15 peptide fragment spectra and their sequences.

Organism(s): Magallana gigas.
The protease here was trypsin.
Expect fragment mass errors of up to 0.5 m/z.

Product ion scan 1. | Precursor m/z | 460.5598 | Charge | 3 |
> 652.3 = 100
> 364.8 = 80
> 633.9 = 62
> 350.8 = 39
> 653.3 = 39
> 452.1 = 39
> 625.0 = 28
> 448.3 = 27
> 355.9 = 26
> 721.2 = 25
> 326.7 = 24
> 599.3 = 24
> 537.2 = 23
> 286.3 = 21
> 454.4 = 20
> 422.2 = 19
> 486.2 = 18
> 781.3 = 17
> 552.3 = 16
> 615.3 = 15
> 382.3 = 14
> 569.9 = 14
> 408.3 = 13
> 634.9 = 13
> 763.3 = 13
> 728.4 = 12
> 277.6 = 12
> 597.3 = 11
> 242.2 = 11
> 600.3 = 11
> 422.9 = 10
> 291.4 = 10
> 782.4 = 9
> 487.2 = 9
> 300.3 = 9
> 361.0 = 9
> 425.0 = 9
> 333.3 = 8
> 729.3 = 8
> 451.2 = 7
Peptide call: IKEDLEDENFK (very strong, 99%)
Elemental formula: C60H94N14O23
Explained intensity: 56%
Taxon: Magallana gigas
Order not shown by the fragments: E3-D4, N9-K11
Peak labels: {"652.3": "y5", "364.8": "b6^2", "633.9": "y10^2", "653.3": "y5 13C", "326.7": "y5^2", "599.3": "b5", "537.2": "y4", "422.2": "b7^2", "486.2": "b4", "781.3": "y6", "569.9": "y9^2", "408.3": "y3", "728.4": "b6", "242.2": "b2", "600.3": "b5 13C", "782.4": "y6 13C", "300.3": "b5^2"}

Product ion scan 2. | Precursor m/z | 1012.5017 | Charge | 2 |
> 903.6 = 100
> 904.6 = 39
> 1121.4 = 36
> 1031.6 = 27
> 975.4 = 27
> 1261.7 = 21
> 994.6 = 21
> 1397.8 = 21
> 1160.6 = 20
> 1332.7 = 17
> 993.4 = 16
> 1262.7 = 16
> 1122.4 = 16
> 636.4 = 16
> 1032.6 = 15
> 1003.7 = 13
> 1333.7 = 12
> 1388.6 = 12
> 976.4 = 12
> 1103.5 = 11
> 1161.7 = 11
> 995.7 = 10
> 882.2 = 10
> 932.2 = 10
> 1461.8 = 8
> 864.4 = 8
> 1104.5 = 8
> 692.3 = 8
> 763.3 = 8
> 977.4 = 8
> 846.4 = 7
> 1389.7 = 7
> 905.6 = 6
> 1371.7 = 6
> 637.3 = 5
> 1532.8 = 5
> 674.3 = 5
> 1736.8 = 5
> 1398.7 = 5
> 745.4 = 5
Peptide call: DQTFAEATEQPGITFVAAK (strong, 90%)
Elemental formula: C90H138N22O31
Explained intensity: 83%
Order not shown by the fragments: D1-F4, P11-I13, T14-K19
Peak labels: {"903.6": "y9", "904.6": "y9 13C", "1121.4": "b10", "1031.6": "y10", "975.4": "b9-H2O", "1261.7": "y12", "1160.6": "y11", "1332.7": "y13", "993.4": "b9", "1262.7": "y12 13C", "1122.4": "b10 13C", "636.4": "y6", "1032.6": "y10 13C", "1003.7": "precursor-H2O^2", "1333.7": "y13 13C", "1388.6": "b13", "1103.5": "b10-H2O", "1161.7": "y11 13C", "882.2": "y17-H2O^2", "1461.8": "y14", "864.4": "b8", "692.3": "b6", "763.3": "b7", "846.4": "b8-H2O", "1389.7": "b13 13C", "1371.7": "b13-NH3", "637.3": "y6 13C", "1532.8": "y15", "674.3": "b6-H2O", "745.4": "b7-H2O"}

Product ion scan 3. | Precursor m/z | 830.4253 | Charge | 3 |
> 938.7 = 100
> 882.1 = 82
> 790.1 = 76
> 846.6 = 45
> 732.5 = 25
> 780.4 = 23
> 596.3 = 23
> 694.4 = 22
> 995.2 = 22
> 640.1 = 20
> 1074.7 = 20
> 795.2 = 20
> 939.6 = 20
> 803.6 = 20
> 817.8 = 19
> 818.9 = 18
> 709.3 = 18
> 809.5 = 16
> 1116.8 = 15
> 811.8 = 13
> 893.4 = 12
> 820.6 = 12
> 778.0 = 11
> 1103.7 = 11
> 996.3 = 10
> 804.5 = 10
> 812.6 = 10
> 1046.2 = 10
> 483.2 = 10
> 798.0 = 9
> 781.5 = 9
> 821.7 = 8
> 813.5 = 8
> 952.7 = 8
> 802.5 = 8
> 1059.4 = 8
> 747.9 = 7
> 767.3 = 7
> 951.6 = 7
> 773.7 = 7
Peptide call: EQDQILAIDGQPLDISHQEAIR (strong, 90%)
Elemental formula: C106H173N31O38
Explained intensity: 61%
Taxon: Magallana gigas
Order not shown by the fragments: E1-Q2, G10-Q11, P12-R22
Peak labels: {"938.7": "y17^2", "882.1": "y16^2", "790.1": "y14^2", "846.6": "y15^2", "732.5": "y13^2", "780.4": "b7-H2O", "596.3": "b5-H2O", "995.2": "y18^2", "640.1": "y11^2", "709.3": "b6-H2O", "1116.8": "y20^2", "893.4": "b8-H2O", "483.2": "b4-H2O", "781.5": "b7-H2O 13C", "1059.4": "y19^2"}

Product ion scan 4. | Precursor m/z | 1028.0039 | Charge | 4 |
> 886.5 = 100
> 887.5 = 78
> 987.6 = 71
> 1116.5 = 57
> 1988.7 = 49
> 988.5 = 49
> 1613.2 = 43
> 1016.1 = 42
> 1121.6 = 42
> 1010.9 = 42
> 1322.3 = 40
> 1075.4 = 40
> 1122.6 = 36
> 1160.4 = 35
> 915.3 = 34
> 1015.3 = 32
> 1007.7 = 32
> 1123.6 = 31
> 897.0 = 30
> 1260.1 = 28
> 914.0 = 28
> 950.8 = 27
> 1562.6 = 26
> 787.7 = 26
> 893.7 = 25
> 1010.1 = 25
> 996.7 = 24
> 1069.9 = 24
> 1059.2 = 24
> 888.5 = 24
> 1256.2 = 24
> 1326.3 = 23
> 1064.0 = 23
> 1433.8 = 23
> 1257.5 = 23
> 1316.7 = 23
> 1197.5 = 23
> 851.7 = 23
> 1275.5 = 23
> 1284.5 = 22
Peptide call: VIILSDGHATNPLNQQAQESSTDETSQQETPGVIEMIK (strong, 90%)
Elemental formula: C172H282N48O66S
Explained intensity: 38%
Taxon: Magallana gigas
Order not shown by the fragments: V1-N11, P12-Q15, A17-Q18, S21-E24, T25-Q28, P31-K38
Peak labels: {"886.5": "y8", "987.6": "y9", "1116.5": "y10", "988.5": "y9 13C", "1121.6": "b11", "1122.6": "b11 13C", "1015.3": "b19^2", "950.8": "b18^2", "787.7": "b15^2", "1059.2": "b20^2", "1316.7": "b25-H2O^2", "851.7": "b16^2", "1275.5": "b24^2"}

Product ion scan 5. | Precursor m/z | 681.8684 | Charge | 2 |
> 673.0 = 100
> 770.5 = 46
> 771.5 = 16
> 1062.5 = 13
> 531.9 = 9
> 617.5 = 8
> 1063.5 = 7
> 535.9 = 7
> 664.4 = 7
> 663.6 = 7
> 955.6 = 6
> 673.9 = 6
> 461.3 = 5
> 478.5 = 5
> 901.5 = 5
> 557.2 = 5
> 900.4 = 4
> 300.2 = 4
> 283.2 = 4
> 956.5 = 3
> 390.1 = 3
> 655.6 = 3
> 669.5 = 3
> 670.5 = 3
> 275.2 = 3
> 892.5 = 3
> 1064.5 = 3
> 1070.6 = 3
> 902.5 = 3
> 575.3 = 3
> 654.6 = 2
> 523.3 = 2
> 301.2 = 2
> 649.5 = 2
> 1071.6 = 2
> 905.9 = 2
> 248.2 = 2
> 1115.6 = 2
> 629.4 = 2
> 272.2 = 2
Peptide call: EYDGKPLVNVTK (very strong, 99%)
Elemental formula: C61H99N15O20
Explained intensity: 68%
Order not shown by the fragments: G4-K5, P6-V8, N9-V10, T11-K12
Peak labels: {"673.0": "precursor-H2O^2", "770.5": "y7", "771.5": "y7 13C", "617.5": "y11^2", "535.9": "y10^2", "955.6": "y9", "461.3": "y4", "478.5": "y9^2", "956.5": "y9 13C", "390.1": "b3-H2O", "275.2": "b2-H2O", "1070.6": "y10", "902.5": "b8", "575.3": "b5-H2O", "1071.6": "y10 13C", "248.2": "y2", "1115.6": "b10"}

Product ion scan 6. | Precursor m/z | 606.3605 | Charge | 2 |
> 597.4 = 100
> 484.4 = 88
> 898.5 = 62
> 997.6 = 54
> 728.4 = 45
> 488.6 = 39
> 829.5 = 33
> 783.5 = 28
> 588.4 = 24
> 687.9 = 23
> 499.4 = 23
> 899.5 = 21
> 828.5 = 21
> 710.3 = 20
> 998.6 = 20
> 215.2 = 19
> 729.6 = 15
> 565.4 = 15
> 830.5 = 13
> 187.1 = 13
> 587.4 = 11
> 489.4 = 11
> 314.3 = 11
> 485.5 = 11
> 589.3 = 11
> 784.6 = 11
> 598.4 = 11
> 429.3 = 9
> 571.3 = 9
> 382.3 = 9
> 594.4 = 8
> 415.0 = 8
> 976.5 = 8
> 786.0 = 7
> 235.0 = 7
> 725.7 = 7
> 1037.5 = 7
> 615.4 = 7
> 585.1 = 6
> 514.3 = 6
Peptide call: TLVDWLPIVR (very strong, 99%)
Elemental formula: C58H94N14O14
Explained intensity: 55%
Order not shown by the fragments: T1-L2, P7-V9
Peak labels: {"484.4": "y4", "898.5": "y7", "997.6": "y8", "728.4": "b6", "783.5": "y6", "499.4": "y8^2", "899.5": "y7 13C", "710.3": "b6-H2O", "998.6": "y8 13C", "215.2": "b2", "729.6": "b6 13C", "187.1": "a2", "314.3": "b3", "485.5": "y4 13C", "784.6": "y6 13C", "429.3": "b4", "1037.5": "b9", "615.4": "b5"}

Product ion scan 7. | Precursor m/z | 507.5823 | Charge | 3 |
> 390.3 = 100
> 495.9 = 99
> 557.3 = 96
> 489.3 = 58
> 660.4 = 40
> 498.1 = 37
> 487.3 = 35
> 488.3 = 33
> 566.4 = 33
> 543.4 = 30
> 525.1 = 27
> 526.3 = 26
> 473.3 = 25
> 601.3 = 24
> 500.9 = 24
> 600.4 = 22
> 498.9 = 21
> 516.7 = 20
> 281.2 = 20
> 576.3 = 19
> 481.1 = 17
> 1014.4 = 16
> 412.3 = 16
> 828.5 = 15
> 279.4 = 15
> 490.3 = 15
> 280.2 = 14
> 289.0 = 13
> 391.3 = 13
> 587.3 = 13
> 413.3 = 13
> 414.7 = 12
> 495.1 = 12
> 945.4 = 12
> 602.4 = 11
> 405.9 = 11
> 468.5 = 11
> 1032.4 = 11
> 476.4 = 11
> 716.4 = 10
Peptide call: VPYLNENDSVTNR (very strong, 99%)
Elemental formula: C64H101N19O24
Explained intensity: 44%
Order not shown by the fragments: V1-L4, N7-D8, T11-R13
Peak labels: {"390.3": "y3", "557.3": "b10-H2O^2", "489.3": "y4", "566.4": "b10^2", "525.1": "y9^2", "473.3": "b4 or b8^2", "516.7": "b9^2", "576.3": "y5", "490.3": "y4 13C", "289.0": "y2 or y5^2", "391.3": "y3 13C", "587.3": "b5", "945.4": "b8", "1032.4": "b9", "716.4": "b6"}

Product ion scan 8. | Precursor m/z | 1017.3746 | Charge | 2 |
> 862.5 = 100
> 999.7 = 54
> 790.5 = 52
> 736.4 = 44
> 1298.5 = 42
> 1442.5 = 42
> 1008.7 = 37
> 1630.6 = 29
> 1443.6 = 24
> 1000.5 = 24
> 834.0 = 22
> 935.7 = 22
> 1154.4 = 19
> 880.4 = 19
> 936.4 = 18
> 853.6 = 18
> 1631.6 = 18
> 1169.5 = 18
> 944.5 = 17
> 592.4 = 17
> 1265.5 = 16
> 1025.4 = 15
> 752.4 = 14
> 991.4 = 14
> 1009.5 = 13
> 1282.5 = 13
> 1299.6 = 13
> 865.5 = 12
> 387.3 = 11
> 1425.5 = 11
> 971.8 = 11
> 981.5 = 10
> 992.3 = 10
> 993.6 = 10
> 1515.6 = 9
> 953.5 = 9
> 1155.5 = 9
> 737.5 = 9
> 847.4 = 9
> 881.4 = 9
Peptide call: YFGSHC[+57.0215]QEC[+57.0215]EGC[+57.0215]DQEK (very strong, 99%)
Elemental formula: C81H116N24O32S3
Explained intensity: 81%
Order not shown by the fragments: Y1-F2, G11-C12, Q14-E15
Peak labels: {"862.5": "y14^2", "790.5": "y12^2", "736.4": "y6", "1298.5": "b10", "1442.5": "y11", "1008.7": "precursor-H2O^2", "1630.6": "b13", "1443.6": "y11 13C", "834.0": "y13^2", "1154.4": "y9", "880.4": "b7", "853.6": "y14-H2O^2", "1631.6": "b13 13C", "1169.5": "b9", "944.5": "b15^2", "592.4": "b5", "1265.5": "y10-NH3", "1025.4": "y8", "752.4": "b6", "991.4": "b8-H2O", "1282.5": "y10", "1299.6": "b10 13C", "865.5": "y7", "387.3": "y3-NH3", "1425.5": "y11-NH3", "981.5": "a8", "992.3": "b8-H2O 13C", "1515.6": "b12", "1155.5": "y9 13C", "737.5": "y6 13C", "847.4": "y7-H2O", "881.4": "b7 13C"}

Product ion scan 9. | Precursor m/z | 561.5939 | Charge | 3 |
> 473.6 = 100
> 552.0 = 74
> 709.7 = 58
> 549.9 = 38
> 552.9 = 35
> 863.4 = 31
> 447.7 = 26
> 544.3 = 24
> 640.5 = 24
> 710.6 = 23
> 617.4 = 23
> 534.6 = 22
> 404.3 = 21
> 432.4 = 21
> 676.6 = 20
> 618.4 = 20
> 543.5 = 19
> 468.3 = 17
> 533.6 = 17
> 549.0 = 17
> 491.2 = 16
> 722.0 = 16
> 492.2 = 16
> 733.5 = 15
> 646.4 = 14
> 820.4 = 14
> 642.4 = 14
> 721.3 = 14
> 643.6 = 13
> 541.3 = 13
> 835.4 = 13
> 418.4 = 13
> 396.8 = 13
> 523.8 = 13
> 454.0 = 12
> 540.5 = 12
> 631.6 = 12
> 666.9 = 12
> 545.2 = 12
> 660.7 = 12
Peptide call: GTKFDDGVDMNVADAK (strong, 90%)
Elemental formula: C70H111N19O27S
Explained intensity: 20%
Order not shown by the fragments: G1-G7, N11-V12, A13-D14, A15-K16
Peak labels: {"863.4": "y8", "640.5": "b12^2", "617.4": "y6", "404.3": "y4", "432.4": "y8^2", "468.3": "b9^2", "733.5": "b14^2", "820.4": "b8", "721.3": "b7"}

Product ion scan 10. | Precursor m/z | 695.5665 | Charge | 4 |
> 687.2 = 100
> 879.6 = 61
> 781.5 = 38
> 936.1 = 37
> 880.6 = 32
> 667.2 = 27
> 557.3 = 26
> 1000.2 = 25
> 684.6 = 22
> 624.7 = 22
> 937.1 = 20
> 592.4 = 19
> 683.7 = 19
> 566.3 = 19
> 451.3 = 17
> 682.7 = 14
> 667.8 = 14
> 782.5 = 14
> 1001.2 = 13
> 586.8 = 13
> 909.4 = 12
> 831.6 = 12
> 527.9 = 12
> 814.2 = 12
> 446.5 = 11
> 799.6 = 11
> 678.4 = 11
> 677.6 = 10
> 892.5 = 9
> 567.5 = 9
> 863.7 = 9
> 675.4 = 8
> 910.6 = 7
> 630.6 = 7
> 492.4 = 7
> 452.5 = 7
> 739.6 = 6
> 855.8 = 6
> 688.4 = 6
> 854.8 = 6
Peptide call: C[+57.0215]QIHEEWAEGKEEMLQSQDYLR (very strong, 99%)
Elemental formula: C118H179N33O41S2
Explained intensity: 47%
Taxon: Magallana gigas
Order not shown by the fragments: C1-W7, G10-E13, S17-Q18, Y20-R22
Peak labels: {"879.6": "b14^2", "781.5": "y6", "936.1": "b15^2", "667.2": "b16^3", "1000.2": "b16^2", "592.4": "b9^2", "566.3": "y4", "451.3": "y3", "782.5": "y6 13C", "586.8": "b14^3", "909.4": "y7", "527.9": "b8^2", "814.2": "b13^2", "567.5": "y4 13C", "863.7": "y14^2", "910.6": "y7 13C", "492.4": "b7^2", "452.5": "y3 13C"}

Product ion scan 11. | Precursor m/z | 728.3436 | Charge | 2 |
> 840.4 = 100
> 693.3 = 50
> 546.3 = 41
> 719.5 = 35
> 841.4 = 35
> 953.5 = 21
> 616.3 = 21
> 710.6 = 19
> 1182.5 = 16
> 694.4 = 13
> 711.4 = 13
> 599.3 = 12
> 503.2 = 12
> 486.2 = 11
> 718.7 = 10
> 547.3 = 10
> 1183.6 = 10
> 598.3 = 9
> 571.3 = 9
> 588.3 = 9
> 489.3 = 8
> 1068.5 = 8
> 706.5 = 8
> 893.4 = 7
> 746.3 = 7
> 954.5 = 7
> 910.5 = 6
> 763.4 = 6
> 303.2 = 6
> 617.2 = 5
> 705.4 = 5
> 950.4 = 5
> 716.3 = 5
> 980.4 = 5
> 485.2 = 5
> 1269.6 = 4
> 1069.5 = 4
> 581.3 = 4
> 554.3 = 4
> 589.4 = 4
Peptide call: WSNDIFFGWQR (very strong, 99%)
Elemental formula: C70H90N18O17
Explained intensity: 85%
Taxon: Magallana gigas
Order not shown by the fragments: Q10-R11
Peak labels: {"840.4": "y6", "693.3": "y5", "546.3": "y4", "719.5": "precursor-H2O^2", "841.4": "y6 13C", "953.5": "y7", "616.3": "b5", "1182.5": "y9", "694.4": "y5 13C", "599.3": "b5-NH3", "503.2": "b4", "486.2": "b4-NH3", "547.3": "y4 13C", "1183.6": "y9 13C", "598.3": "b5-H2O", "588.3": "a5", "489.3": "y3", "1068.5": "y8", "893.4": "b7-NH3", "746.3": "b6-NH3", "954.5": "y7 13C", "910.5": "b7", "763.4": "b6", "303.2": "y2", "617.2": "b5 13C", "950.4": "b8-NH3", "485.2": "b4-H2O", "1269.6": "y10", "1069.5": "y8 13C"}

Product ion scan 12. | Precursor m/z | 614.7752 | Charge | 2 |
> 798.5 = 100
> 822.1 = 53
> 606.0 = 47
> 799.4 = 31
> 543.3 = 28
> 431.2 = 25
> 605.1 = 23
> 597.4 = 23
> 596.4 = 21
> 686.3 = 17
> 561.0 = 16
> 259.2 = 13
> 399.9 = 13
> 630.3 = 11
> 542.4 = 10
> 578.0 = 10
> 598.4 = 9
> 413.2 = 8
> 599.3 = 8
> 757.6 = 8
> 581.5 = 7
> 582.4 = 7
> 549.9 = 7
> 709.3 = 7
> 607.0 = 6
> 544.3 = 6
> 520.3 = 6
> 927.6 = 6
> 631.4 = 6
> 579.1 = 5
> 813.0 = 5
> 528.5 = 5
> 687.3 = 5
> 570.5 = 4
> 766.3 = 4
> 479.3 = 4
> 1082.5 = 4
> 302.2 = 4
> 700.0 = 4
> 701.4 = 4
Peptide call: GDEEPASPEAAR (strong, 90%)
Elemental formula: C49H77N15O22
Explained intensity: 56%
Order not shown by the fragments: G1-E3, P8-R12
Peak labels: {"798.5": "y8", "606.0": "precursor-H2O^2", "799.4": "y8 13C", "543.3": "y5", "431.2": "b4", "686.3": "b7", "399.9": "y8^2", "630.3": "y6", "413.2": "b4-H2O", "599.3": "b6", "544.3": "y5 13C", "927.6": "y9", "631.4": "y6 13C", "687.3": "b7 13C", "766.3": "b8-NH3", "302.2": "b3", "701.4": "y7"}

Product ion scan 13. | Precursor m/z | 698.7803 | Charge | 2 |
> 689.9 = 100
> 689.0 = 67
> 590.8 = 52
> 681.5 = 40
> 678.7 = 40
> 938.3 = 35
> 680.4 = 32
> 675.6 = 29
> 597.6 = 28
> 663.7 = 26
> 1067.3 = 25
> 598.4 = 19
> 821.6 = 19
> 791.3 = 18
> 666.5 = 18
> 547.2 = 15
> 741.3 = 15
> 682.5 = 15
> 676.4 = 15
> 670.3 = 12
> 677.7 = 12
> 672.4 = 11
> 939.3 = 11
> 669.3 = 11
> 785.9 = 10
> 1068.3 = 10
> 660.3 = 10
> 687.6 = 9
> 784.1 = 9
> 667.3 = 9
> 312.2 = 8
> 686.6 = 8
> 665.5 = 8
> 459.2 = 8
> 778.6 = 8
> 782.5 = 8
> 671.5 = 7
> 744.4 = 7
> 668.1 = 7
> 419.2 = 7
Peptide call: DTLEM[+15.9949]DEQEDR (very strong, 99%)
Elemental formula: C53H85N15O27S
Explained intensity: 36%
Order not shown by the fragments: D1-T2, D6-E7, E9-R11
Peak labels: {"689.9": "precursor-H2O^2", "590.8": "y9^2", "938.3": "y7", "1067.3": "y8", "791.3": "y6", "547.2": "y4", "939.3": "y7 13C", "1068.3": "y8 13C", "312.2": "b3-H2O", "459.2": "b4", "419.2": "y3"}

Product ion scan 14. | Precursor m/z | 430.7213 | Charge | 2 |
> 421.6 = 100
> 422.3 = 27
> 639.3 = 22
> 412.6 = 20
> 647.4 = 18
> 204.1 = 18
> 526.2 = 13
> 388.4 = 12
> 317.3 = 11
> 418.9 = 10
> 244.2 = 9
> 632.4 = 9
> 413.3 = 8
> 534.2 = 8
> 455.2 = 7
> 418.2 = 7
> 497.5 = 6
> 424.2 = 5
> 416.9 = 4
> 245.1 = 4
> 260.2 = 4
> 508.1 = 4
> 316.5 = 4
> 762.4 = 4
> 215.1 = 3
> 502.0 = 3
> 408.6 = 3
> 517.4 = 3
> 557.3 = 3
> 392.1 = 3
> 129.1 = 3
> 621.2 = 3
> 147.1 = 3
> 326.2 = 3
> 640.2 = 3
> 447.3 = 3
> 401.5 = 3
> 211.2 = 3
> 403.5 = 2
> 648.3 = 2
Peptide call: EVDEALGK (very strong, 99%)
Elemental formula: C36H61N9O15
Explained intensity: 55%
Order not shown by the fragments: E1-V2
Peak labels: {"421.6": "precursor-H2O^2", "639.3": "b6-H2O", "204.1": "y2", "526.2": "b5-H2O", "388.4": "y4", "317.3": "y3", "632.4": "y6", "455.2": "b4-H2O", "517.4": "y5", "129.1": "y1-H2O", "147.1": "y1", "326.2": "b3-H2O", "640.2": "b6-H2O 13C", "211.2": "b2-H2O"}

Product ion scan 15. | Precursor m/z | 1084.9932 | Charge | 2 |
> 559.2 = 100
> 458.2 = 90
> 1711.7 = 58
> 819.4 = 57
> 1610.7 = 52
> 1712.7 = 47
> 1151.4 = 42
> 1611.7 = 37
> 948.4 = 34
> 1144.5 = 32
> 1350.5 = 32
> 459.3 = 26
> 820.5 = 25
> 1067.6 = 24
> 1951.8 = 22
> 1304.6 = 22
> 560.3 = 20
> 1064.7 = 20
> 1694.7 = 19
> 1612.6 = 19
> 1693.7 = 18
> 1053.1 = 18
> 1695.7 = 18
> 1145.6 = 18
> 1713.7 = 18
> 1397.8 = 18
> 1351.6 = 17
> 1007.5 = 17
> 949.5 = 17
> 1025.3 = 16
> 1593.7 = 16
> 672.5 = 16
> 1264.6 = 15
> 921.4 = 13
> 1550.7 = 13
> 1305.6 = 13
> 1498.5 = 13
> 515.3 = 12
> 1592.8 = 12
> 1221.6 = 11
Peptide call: SQITC[+57.0215]QM[+15.9949]C[+57.0215]PVEFITPGER (strong, 90%)
Elemental formula: C90H145N25O31S3
Explained intensity: 74%
Order not shown by the fragments: S1-M7, P9-V10, P15-R18
Peak labels: {"559.2": "y5", "458.2": "y4", "1711.7": "b14", "819.4": "y7", "1610.7": "b13", "1712.7": "b14 13C", "1611.7": "b13 13C", "948.4": "y8", "1144.5": "y10", "1350.5": "b11", "459.3": "y4 13C", "820.5": "y7 13C", "1304.6": "y11", "560.3": "y5 13C", "1693.7": "b14-H2O", "1145.6": "y10 13C", "1351.6": "b11 13C", "1007.5": "b8-H2O", "949.5": "y8 13C", "1025.3": "b8", "1593.7": "b13-NH3", "672.5": "y6", "1305.6": "y11 13C", "515.3": "y9-H2O^2", "1221.6": "b10"}